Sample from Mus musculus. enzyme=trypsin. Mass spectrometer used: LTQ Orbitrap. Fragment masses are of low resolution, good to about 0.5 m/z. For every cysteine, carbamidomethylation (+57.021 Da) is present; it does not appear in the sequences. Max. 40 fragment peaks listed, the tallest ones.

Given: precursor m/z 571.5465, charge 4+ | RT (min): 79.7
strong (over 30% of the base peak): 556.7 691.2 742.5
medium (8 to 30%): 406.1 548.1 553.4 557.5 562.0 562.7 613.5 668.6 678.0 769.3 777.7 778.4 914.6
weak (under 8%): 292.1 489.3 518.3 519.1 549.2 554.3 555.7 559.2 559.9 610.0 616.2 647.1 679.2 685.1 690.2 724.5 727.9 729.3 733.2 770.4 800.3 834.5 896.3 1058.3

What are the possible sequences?
LVNECLAEELPHIHAFEQK(+6)
Confidence in the match: 99%

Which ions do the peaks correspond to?
519.1 y13+++ | 548.1 y9-H2O++ | 556.7 y9++ or y14+++ | 613.5 y10++ | 616.2 b5+ | 668.6 b17+++ | 678.0 y11++ | 691.2 y17+++ | 729.3 b6+ | 742.5 y12++ | 769.3 y13-NH3++ or y13-H2O++ | 777.7 y13++ | 800.3 b7+ | 834.5 y14++ | 914.6 y15++